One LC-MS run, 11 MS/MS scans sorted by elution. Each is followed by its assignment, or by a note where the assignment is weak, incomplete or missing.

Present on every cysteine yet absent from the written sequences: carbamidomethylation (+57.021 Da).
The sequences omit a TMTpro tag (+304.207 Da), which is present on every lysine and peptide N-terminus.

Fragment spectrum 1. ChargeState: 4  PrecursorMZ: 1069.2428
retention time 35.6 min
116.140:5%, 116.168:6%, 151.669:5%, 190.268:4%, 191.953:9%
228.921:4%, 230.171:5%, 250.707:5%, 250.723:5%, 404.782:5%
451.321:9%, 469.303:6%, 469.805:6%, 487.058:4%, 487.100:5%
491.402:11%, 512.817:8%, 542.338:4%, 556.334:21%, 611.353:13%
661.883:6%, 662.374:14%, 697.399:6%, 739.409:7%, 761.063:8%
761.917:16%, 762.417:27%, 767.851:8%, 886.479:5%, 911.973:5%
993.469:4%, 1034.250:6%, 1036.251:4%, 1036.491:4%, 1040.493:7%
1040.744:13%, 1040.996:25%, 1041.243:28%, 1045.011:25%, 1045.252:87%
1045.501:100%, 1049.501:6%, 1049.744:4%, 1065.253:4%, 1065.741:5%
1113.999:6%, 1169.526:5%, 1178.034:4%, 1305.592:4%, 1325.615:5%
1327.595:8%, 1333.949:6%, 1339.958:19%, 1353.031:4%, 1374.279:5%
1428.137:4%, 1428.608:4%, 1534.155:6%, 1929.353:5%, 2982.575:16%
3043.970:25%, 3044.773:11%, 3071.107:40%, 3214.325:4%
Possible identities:
- KAESSPNAEPSDEGNS[+79.9663]REHSAGSCTNFQCK 50%
- KAESSPNAEPSDEGNSREHS[+79.9663]AGSCTNFQCK 15%
- KAESSPNAEPSDEGNSREHSAGS[+79.9663]CTNFQCK 15%
- KAESSPNAEPSDEGNSREHSAGSCT[+79.9663]NFQCK 10%
- something else 10%
Observed mass: 4272.942 Da
Peak annotations (top candidate):
404.782: b2++
451.321: y1
469.303: b3++
469.805: b3++ M+1
512.817: b4++
556.334: b5++
611.353: y2
661.883: b7++
697.399: b8++
739.409: y3
761.917: b9++
762.417: b9++ M+1
886.479: y4
993.469: y14++
1178.034: y18-H3PO4++
1327.595: y21-H3PO4++

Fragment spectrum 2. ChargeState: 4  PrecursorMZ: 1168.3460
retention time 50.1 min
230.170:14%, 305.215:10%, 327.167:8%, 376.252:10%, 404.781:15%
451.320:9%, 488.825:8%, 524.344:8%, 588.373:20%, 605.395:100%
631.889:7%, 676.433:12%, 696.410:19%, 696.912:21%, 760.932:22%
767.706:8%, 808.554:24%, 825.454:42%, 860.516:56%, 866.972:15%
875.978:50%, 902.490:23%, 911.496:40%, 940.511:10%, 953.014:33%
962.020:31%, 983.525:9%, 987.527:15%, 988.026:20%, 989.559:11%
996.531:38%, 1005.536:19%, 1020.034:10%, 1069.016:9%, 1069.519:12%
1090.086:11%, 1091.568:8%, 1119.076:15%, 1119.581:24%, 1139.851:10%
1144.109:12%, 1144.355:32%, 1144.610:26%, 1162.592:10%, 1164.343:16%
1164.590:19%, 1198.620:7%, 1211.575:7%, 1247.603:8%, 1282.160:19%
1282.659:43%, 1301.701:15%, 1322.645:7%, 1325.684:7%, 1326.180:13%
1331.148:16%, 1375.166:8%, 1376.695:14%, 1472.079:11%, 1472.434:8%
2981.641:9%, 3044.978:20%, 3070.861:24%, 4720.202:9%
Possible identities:
- AKPAAQSEEETATSPAASPTPQSAERS[+79.9663]PSQEPSAPGK 85%
- AKPAAQSEEETATSPAASPTPQS[+79.9663]AERSPSQEPSAPGK 15%
Chemical formula: C176[13C]21H321N48[15N]6O73P; Error: +4.7 ppm; Share of listed intensity explained: 72%; Observed mass: 4669.355 Da
Peak annotations (top candidate):
305.215: tag ion
327.167: int(TPQ)
376.252: b1
404.781: b2++
451.320: y1
488.825: b4++
524.344: b5++
588.373: b6++
605.395: y3
631.889: b7++
676.433: y4
696.410: b8++
696.912: b8++ M+1
760.932: b9++
808.554: b2
825.454: b10++
860.516: y6
866.972: b11-H2O++
875.978: b11++
902.490: b12-H2O++
911.496: b12++
953.014: b13-H2O++
962.020: b13++
989.559: y7
996.531: b14-H2O++
1005.536: b14++
1020.034: y17-H3PO4++
1069.016: y17++
1069.519: y17++ M+1
1119.076: y19-H3PO4++
1119.581: y19-H3PO4++ M+1
1162.592: y20-H3PO4++
1211.575: y20++
1282.160: y23-H3PO4++
1282.659: y23-H3PO4++ M+1
1301.701: y10
1325.684: y24-H3PO4++
1326.180: y24-H3PO4++ M+1
1331.148: y23++

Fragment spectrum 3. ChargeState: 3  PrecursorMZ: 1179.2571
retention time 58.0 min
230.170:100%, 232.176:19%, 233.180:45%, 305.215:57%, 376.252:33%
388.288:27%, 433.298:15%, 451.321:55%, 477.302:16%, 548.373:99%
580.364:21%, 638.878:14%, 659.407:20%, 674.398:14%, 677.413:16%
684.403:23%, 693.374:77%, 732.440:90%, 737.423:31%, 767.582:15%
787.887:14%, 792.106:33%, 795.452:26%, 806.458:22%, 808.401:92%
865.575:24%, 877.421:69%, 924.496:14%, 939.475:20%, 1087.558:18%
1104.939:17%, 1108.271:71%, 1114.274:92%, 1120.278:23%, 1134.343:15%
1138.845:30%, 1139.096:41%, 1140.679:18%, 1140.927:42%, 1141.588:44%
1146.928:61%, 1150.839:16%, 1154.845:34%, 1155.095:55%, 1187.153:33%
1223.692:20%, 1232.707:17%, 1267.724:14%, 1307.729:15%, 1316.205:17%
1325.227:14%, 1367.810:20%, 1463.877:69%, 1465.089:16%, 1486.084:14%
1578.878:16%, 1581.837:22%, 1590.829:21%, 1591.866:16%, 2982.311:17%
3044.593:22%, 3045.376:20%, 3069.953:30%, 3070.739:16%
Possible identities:
- ATTDNS[+79.9663]PSS[+79.9663]KAEDGPAKEEPK 40%
- ATTDNS[+79.9663]PS[+79.9663]SKAEDGPAKEEPK 40%
- ATTDNSPS[+79.9663]S[+79.9663]KAEDGPAKEEPK 20%
Observed mass: 3534.749 Da
Peak annotations (top candidate):
305.215: tag ion
376.252: b1
451.321: y1
477.302: b2
548.373: y2
659.407: y3-H2O
677.413: y3
693.374: b4
732.440: y8++
806.458: y4
1232.707: y15-H3PO4++
1316.205: y16-H3PO4++
1463.877: y8

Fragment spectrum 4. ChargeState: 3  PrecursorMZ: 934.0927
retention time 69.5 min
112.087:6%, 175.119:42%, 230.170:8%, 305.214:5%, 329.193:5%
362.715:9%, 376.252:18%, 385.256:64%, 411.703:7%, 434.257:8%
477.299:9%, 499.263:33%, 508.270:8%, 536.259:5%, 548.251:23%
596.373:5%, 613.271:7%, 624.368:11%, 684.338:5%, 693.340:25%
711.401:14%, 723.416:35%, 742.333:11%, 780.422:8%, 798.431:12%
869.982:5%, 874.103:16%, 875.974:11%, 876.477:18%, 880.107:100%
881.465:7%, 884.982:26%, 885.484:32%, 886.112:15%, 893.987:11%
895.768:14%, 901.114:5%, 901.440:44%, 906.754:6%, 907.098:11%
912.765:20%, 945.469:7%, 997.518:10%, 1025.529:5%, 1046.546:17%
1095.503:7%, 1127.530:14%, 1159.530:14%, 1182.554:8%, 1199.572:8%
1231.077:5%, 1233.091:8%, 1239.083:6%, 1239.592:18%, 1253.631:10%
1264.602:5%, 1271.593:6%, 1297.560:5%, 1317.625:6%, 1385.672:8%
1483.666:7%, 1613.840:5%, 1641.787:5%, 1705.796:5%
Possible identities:
- ATFSSM[+15.9949]SGLDSVSDSGEGRGS[+79.9663]PLR 99%
Chemical formula: C105[13C]7H184N31[15N]2O46PS; Error: -5.2 ppm; Share of listed intensity explained: 52%; Observed mass: 2799.256 Da
Peak annotations:
112.087: imm(R-NH3)
175.119: y1
305.214: tag ion
362.715: y7-H3PO4++
376.252: b1
385.256: y3
411.703: y7++
477.299: b2
499.263: y10-H3PO4++
548.251: y10++
596.373: a3
624.368: b3
693.340: y14-H3PO4++
711.401: b4
742.333: y14++
780.422: b5-H2O
798.431: b5
881.465: b6-CH4SO
901.440: precursor-H3PO4+++
912.765: precursor-CH4SO+++
945.469: b6
997.518: y10-H3PO4
1025.529: b8-CH4SO
1095.503: y10
1159.530: b21-H3PO4++
1199.572: y12-H3PO4
1253.631: b10-CH4SO
1264.602: b23-H3PO4++
1297.560: y12
1317.625: b10
1385.672: y14-H3PO4
1483.666: y14
1641.787: b14-CH4SO
1705.796: b14

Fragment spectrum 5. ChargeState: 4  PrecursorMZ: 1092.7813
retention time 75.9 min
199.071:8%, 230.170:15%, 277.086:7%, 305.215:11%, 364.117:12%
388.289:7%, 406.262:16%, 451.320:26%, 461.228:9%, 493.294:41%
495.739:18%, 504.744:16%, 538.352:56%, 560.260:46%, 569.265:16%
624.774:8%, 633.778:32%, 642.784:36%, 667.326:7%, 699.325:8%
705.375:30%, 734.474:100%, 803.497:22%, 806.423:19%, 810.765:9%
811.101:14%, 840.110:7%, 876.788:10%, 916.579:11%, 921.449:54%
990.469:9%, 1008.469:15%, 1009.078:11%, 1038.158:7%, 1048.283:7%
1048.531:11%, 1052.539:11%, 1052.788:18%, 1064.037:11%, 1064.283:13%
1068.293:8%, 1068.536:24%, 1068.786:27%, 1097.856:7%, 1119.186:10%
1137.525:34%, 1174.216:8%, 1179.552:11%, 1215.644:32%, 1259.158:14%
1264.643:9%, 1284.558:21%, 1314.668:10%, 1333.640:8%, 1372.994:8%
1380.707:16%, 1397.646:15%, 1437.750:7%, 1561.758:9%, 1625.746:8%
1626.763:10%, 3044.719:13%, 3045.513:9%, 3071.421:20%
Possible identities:
- TSPDTDSEM[+15.9949]LIDQSPSDDKGHTEENLS[+79.9663]PVSK 98%
Chemical formula: C161[13C]21H295N40[15N]6O72PS; Error: +3.2 ppm; Share of listed intensity explained: 57%; Observed mass: 4367.096 Da
Peak annotations:
277.086: int(EM[+15.9949])
305.215: tag ion
364.117: int(SEM[+15.9949])
406.262: b1
451.320: y1
493.294: b2
538.352: y2
705.375: b4
734.474: y4
803.497: y5-H3PO4
806.423: b5
916.579: y6-H3PO4
921.449: b6
990.469: b7-H2O
1068.293: precursor-H3PO4++++
1068.536: precursor-H3PO4++++ M+1
1068.786: precursor-H3PO4++++ M+2
1137.525: b8
1215.644: y17-H3PO4++
1259.158: y18-H3PO4++
1284.558: b9
1333.640: b10-CH4SO
1380.707: y20-H3PO4++
1397.646: b10
1561.758: b12-CH4SO
1625.746: b12
1626.763: b12 M+1

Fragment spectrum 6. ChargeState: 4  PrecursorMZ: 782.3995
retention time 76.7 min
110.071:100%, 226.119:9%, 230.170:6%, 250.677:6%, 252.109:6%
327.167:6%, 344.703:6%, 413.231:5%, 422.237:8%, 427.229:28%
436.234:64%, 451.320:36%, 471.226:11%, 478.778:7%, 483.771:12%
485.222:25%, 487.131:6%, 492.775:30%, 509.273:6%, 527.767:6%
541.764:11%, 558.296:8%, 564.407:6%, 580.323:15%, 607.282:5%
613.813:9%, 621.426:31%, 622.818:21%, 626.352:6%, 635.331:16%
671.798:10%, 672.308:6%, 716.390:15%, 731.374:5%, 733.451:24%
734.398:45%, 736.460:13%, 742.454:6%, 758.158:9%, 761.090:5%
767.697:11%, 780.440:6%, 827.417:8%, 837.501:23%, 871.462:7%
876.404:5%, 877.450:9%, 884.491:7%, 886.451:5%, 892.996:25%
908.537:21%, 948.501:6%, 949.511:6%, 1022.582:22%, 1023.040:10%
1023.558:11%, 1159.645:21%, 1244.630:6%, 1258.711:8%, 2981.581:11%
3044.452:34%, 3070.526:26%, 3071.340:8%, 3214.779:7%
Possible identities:
- S[+79.9663]SSSVHLMEPQTTVVHNATDGIK 30%
- SSSS[+79.9663]VHLMEPQTTVVHNATDGIK 30%
- SSS[+79.9663]SVHLMEPQTTVVHNATDGIK 20%
- SS[+79.9663]SSVHLMEPQTTVVHNATDGIK 20%
Observed mass: 3125.569 Da
Peak annotations (top candidate):
110.071: imm(H)
226.119: int(PQ)
252.109: int(HN)
327.167: int(PQT)
436.234: b6-H3PO4++
451.320: y1
471.226: int(LMEP)
485.222: b6++
492.775: b7-H3PO4++
541.764: b7++
558.296: b8-H3PO4++
564.407: y2
580.323: y8++
607.282: b8++
621.426: y3
622.818: b9-H3PO4++
626.352: int(PQTTVV)
635.331: b4-H3PO4
734.398: b5-H3PO4
736.460: y4
780.440: y12++
837.501: y5
871.462: b6-H3PO4
876.404: b13-H2O++
884.491: y14-NH3++
892.996: y14++
908.537: y6
1022.582: y7
1023.040: y16++
1159.645: y8
1244.630: b9-H3PO4
1258.711: y9

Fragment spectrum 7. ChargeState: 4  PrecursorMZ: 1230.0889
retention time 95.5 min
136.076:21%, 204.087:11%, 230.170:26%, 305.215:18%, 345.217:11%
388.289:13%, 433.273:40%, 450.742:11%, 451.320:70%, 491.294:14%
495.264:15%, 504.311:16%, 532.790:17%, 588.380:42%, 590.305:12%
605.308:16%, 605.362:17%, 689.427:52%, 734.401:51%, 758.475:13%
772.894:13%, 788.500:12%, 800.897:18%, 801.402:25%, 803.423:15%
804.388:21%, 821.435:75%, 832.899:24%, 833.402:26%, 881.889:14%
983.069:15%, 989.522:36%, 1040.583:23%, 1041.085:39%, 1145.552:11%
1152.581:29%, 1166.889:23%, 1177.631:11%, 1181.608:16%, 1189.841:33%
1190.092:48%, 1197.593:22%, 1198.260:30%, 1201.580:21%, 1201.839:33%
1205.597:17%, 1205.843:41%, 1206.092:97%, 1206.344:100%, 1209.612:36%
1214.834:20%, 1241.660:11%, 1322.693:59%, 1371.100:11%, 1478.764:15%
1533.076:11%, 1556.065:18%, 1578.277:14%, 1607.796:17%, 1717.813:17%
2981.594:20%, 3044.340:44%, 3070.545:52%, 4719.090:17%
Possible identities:
- QATESPAYGIPLKDGSEQTDEEAEGPFS[+79.9663]DDEM[+15.9949]VTHK 99%
Chemical formula: C189[13C]21H326N45[15N]6O79PS; Error: +4.5 ppm; Share of listed intensity explained: 63%; Observed mass: 4916.326 Da
Peak annotations:
136.076: imm(Y)
305.215: tag ion
345.217: y3++
433.273: b1
451.320: y1
504.311: b2
532.790: y6++
588.380: y2
590.305: y7++
605.362: b3
689.427: y3
734.401: b4
758.475: int(PLKD)
788.500: y4
803.423: b5-H2O
804.388: y11-H3PO4++
821.435: b5
832.899: y12-H3PO4++
833.402: y12-H3PO4++ M+1
881.889: y12++
983.069: b13++
989.522: b7
1040.583: b14++
1041.085: b14++ M+1
1152.581: b8
1181.608: a9
1205.597: precursor-H3PO4++++
1205.843: precursor-H3PO4++++ M+1
1206.092: precursor-H3PO4++++ M+2
1206.344: precursor-H3PO4++++ M+3
1209.612: b9
1322.693: b10
1578.277: b24++

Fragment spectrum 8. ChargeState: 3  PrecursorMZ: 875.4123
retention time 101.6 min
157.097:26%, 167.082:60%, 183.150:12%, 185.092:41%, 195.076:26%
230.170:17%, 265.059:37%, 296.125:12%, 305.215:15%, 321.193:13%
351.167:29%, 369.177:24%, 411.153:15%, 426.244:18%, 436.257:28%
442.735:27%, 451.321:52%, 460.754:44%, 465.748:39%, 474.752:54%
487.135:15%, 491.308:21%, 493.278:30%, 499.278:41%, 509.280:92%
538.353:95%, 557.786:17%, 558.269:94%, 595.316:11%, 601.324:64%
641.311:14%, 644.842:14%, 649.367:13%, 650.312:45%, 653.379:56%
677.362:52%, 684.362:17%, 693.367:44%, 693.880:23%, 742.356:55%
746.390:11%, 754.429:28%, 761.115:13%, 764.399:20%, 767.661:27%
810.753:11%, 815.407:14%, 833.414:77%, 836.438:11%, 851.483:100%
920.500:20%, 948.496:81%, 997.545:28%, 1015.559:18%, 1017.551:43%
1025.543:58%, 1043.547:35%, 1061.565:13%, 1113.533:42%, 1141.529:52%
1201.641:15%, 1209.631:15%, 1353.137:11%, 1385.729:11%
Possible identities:
- MGPSSS[+79.9663]PIPSPSPS[+79.9663]PTDSK 98%
Chemical formula: C94[13C]14H178N22[15N]4O42P2S; Error: +0.4 ppm; Share of listed intensity explained: 68%; Observed mass: 2623.215 Da
Peak annotations:
157.097: int(PS-CO)
167.082: int(PS-H2O)
185.092: int(PS)
265.059: int(S[+79.9663]P)
305.215: tag ion
369.177: int(PSPS)
426.244: y5++
436.257: b1
451.321: y1
460.754: y6-H3PO4++
493.278: b2
509.280: y7-H3PO4++
538.353: y2
558.269: y7++
601.324: y9-H3PO4++
641.311: y9-H2O++
644.842: y10-H3PO4++
649.367: a4
650.312: y9++
653.379: y3
677.362: b4
693.367: y11-H3PO4++
742.356: y11++
746.390: b5-H2O
754.429: y4
764.399: b5
833.414: b6-H3PO4
851.483: y5
920.500: y6-H3PO4
1017.551: y7-H3PO4
1043.547: b8-H3PO4
1113.533: a8
1141.529: b8
1201.641: y9-H3PO4
1385.729: y11-H3PO4

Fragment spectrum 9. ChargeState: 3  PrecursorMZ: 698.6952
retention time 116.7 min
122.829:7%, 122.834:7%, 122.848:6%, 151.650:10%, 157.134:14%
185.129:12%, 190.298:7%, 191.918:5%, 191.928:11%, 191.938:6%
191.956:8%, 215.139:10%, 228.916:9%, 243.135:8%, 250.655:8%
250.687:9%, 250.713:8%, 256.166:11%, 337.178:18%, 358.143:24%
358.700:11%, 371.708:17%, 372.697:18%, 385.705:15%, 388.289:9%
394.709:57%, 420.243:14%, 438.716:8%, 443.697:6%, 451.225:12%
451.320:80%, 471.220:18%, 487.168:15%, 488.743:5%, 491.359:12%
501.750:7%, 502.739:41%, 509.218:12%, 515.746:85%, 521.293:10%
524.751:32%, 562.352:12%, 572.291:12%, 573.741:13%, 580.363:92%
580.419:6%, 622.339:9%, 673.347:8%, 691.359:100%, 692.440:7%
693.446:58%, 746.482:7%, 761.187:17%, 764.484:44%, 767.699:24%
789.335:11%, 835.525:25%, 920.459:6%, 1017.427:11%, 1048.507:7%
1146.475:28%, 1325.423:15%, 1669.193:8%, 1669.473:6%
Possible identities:
- DTTS[+79.9663]PMELAALEK 98%
Chemical formula: C75[13C]14H151N16[15N]4O32PS; Error: +1.2 ppm; Share of listed intensity explained: 49%; Observed mass: 2093.064 Da
Peak annotations:
157.134: int(LA-CO)
185.129: int(LA)
215.139: int(EL-CO)
243.135: int(EL)
256.166: int(LAA)
358.143: int(PME)
420.243: b1
451.320: y1
521.293: b2
562.352: y2-H2O
580.363: y2
622.339: b3
691.359: b4-H3PO4
693.446: y3
746.482: y4-H2O
764.484: y4
789.335: b4
835.525: y5
1017.427: b6
1048.507: b7-H3PO4
1146.475: b7

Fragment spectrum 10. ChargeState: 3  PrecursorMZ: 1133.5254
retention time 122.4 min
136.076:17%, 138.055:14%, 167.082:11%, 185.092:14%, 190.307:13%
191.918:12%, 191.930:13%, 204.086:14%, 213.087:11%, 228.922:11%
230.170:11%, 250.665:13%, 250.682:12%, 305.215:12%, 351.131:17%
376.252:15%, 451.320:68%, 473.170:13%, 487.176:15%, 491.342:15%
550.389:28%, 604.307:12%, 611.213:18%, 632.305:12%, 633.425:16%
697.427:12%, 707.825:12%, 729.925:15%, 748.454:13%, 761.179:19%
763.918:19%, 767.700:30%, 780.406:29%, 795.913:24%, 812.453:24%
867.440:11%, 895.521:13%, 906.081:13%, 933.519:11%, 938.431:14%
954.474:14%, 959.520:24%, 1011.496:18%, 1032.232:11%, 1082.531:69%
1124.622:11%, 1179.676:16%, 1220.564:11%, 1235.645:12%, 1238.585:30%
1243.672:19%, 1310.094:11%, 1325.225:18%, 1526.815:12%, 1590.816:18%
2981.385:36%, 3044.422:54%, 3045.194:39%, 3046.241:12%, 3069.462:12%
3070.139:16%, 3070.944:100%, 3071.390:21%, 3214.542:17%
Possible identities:
- ASTTDSSGASS[+79.9663]PDMEPSYGGGLFDM[+15.9949]VK 85%
- ASTTDSSGAS[+79.9663]SPDMEPSYGGGLFDM[+15.9949]VK 10%
Chemical formula: C128[13C]14H223N30[15N]4O55PS2; Error: +9.3 ppm; Share of listed intensity explained: 42%; Observed mass: 3397.554 Da
Peak annotations (top candidate):
136.076: imm(Y)
305.215: tag ion
376.252: b1
451.320: y1
473.170: int(PDME)
550.389: y2
633.425: y3-CH4SO
697.427: y3
748.454: y4-CH4SO
763.918: y12-CH4SO++
780.406: b5
795.913: y12++
812.453: y4
867.440: b6
895.521: y5-CH4SO
954.474: b7
959.520: y5
1011.496: b8
1082.531: b9
1179.676: y9-CH4SO
1238.585: b11-H3PO4
1243.672: y9
1526.815: y12-CH4SO
1590.816: y12

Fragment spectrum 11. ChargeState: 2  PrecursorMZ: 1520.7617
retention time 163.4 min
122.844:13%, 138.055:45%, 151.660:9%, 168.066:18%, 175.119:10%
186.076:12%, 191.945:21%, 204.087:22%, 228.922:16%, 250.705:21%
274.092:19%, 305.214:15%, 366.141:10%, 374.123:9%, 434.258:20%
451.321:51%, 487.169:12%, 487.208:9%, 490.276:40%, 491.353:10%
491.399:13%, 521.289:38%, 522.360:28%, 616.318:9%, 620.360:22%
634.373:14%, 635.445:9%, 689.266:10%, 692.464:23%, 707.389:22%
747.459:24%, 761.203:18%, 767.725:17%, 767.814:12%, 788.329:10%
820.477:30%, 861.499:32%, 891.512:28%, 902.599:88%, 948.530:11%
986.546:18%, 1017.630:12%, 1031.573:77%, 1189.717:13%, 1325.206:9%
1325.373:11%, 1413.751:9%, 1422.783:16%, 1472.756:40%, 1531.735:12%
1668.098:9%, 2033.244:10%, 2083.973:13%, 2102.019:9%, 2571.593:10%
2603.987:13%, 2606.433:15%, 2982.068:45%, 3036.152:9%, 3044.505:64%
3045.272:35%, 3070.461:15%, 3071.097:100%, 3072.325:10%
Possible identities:
- ESVSLAGT[+79.9663]PS[+79.9663]DETLATDPLGLAK 45%
- ESVSLAGT[+79.9663]PSDET[+79.9663]LATDPLGLAK 45%
Observed mass: 3039.509 Da
Peak annotations (top candidate):
305.214: tag ion
434.258: b1
451.321: y1
521.289: b2
522.360: y2
620.360: b3
635.445: y3
692.464: y4
707.389: b4
820.477: b5
891.512: b6
902.599: y6
948.530: b7
1017.630: y7
1031.573: b8-H3PO4
1189.717: y9

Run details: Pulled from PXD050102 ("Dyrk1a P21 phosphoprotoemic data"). This one is from Mus musculus. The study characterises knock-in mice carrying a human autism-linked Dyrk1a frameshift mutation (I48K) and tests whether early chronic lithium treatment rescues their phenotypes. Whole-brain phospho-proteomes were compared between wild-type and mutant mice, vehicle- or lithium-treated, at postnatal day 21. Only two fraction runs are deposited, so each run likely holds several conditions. Conditions of this sample: material: whole brain; time: postnatal day 21; extract: phosphopeptide immunoaffinity enrichment. The protease used was trypsin. Acquired on Orbitrap Fusion with HCD.